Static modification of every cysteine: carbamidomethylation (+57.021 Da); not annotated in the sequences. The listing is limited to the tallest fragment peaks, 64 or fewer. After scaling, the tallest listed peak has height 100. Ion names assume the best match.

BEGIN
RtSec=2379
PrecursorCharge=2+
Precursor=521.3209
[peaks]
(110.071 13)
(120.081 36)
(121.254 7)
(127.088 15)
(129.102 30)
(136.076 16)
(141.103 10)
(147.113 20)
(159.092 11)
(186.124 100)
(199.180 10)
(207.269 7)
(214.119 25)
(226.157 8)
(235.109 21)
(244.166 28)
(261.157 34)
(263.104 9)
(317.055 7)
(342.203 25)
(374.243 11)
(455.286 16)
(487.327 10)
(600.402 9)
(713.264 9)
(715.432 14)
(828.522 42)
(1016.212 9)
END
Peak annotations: y1 +K = 147.113, y2 +N = 261.157, y3 +L = 374.243, y4 +L = 487.327, y4^2 = 244.166, y5 +L = 600.402, y6 +D = 715.432, y7 +L = 828.522, b2 +NV = 214.119, y1-H2O = 129.102, y8-H2O^2 = 455.286, a2 = 186.124, internal-LDL = 342.203
Plausible peptides:
1. NVLDLLLNK (prob. 0.99)
Elemental formula: C47H84N12O14 | Matched intensity: 66% | Bond coverage: 7 of 8 | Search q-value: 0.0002

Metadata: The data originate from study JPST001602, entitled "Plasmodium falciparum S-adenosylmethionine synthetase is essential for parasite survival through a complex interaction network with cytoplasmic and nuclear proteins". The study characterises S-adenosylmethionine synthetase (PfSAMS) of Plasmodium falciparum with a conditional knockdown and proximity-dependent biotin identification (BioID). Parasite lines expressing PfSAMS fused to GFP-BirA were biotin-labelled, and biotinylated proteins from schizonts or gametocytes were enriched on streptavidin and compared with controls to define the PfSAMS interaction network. Proteins were cut into peptides with trypsin. The data were collected using HCD fragmentation.